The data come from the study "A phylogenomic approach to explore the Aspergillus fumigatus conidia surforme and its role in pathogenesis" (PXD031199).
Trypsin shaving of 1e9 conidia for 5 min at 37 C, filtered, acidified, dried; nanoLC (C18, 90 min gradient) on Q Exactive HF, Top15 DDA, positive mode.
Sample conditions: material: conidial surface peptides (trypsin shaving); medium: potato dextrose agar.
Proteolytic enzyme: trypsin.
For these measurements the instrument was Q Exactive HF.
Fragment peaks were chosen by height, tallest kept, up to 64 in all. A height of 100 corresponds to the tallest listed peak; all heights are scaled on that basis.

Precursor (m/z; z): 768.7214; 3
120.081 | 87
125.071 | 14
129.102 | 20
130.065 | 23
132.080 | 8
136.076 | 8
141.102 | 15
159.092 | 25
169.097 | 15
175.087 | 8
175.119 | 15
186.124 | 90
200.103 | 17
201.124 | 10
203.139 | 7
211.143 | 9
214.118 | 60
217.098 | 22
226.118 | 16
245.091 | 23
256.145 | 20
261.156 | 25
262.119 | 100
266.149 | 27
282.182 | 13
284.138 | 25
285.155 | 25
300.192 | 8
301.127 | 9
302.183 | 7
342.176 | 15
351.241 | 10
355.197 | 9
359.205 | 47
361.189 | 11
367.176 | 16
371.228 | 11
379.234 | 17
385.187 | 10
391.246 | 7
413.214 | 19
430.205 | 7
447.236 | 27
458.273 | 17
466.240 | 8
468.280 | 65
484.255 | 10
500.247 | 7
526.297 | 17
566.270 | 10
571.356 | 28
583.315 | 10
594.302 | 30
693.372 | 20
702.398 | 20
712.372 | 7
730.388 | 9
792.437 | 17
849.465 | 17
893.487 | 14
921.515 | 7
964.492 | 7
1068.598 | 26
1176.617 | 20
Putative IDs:
* NVAQISGQNSEPWTVVFWNK (confidence 0.99)
Calculated monoisotopic mass: 2303.1335 Da
Precursor error: +3.9 ppm
Explained intensity: 43%
Backbone bonds with an ion: 11 of 19
Observed mass: 2303.142 Da
Matched peaks: 261.156: y2 +NK, 447.236: y3 +W, 594.302: y4 +F, 693.372: y5 +V, 792.437: y6 +V, 893.487: y7 +T, 1176.617: y9 +PW, 214.118: b2 +NV, 285.155: b3 +A, 413.214: b4 +Q, 526.297: b5 +I, 129.102: y1-H2O, 430.205: y3-NH3, 186.124: a2, 282.182: TVV-H2O internal, 300.192: TVV internal, 367.176: PWT-H2O internal, 385.187: PWT internal, 484.255: PWTV internal, 730.388: PWTVVF internal, 120.081: immonium F, 159.092: immonium W